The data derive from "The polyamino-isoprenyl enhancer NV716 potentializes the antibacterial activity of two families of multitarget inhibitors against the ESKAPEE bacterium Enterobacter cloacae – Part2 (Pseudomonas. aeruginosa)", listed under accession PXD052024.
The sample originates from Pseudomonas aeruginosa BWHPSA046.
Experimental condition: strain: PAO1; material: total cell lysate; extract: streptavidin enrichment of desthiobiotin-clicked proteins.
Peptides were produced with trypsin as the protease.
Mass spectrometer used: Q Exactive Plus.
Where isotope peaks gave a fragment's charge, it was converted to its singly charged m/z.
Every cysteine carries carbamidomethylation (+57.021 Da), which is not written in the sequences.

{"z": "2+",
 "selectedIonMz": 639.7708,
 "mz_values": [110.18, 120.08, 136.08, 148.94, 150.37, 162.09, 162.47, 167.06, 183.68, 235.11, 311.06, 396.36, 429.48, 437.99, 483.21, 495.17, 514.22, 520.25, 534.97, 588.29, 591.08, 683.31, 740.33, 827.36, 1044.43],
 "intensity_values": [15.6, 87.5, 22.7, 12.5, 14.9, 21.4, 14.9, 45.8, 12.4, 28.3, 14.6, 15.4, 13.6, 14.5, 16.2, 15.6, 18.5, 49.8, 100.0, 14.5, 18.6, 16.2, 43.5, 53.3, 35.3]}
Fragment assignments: nothing assigned
Peptide call: no confident match
Precursor neutral mass: 1277.527 Da